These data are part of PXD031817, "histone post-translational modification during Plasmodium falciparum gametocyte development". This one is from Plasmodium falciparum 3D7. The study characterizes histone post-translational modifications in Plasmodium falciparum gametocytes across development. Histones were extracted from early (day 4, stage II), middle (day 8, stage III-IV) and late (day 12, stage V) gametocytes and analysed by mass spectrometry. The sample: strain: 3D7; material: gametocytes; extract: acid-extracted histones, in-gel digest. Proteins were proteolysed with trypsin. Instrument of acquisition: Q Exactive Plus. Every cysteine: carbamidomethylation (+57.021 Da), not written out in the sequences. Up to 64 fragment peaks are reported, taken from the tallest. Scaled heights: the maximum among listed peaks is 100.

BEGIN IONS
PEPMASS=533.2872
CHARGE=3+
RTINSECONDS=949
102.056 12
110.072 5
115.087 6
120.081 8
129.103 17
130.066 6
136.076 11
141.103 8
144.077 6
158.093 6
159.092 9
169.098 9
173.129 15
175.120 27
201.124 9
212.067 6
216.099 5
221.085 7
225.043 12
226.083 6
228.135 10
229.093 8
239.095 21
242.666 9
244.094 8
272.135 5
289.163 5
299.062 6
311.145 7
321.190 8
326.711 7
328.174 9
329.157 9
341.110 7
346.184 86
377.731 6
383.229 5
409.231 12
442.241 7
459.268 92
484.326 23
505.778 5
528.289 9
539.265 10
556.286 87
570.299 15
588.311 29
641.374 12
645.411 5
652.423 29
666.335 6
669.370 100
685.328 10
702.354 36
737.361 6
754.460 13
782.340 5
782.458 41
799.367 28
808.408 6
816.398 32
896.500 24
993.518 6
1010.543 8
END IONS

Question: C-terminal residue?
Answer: Arginine, i.e. R.

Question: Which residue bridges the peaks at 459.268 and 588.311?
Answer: Observed difference: 129.043. Matching residue: glutamate (E). Residue mass: 129.043.

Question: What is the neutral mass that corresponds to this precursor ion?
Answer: 1596.840 Da. Working: subtract the proton mass 1.00728 from the m/z, then multiply by 3.

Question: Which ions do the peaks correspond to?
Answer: 175.120 [y1 +R], 289.163 [y2 +N], 346.184 [y3 +G], 459.268 [y4 +L], 588.311 [y5 +E], 702.354 [y6 +N], 816.398 [y7 +N], 328.174 [b3 +NGR], 556.286 [b5 +VE], 669.370 [b6 +I], 782.458 [b7 +L], 896.500 [b8 +N], 1010.543 [b9 +N], 505.778 [b9²⁺], 570.299 [b10²⁺ +E], 158.093 [y1-NH3], 272.135 [y2-NH3], 329.157 [y3-NH3], 442.241 [y4-NH3], 685.328 [y6-NH3], 799.367 [y7-NH3], 311.145 [b3-NH3], 409.231 [b4-H2O], 993.518 [b9-NH3], 144.077 [a2], 528.289 [a5], 641.374 [a6], 754.460 [a7], 216.099 [internal-NE-CO], 226.083 [internal-NE-H2O], 228.135 [internal-LN], 229.093 [internal-NN], 244.094 [internal-NE], 102.056 [imm E]

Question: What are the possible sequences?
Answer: NGRVEILNNELGNR
Est. probability: 99%
Lower-ranked matches: none

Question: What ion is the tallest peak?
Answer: For m/z 669.370, the assignment is b6: the first 6 residues (NGRVEI), charge 1+.

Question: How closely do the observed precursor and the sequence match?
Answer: From the calculated m/z, 533.2850, an error of +4.1 ppm follows.

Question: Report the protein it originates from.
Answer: Endoplasmic reticulum chaperone BIP (PF3D7_0917900, Q8I2X4), residues 47 to 60.

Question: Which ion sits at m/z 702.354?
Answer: At m/z 702.354 the ion is y6, which denotes the last 6 residues (NELGNR), charge 1+.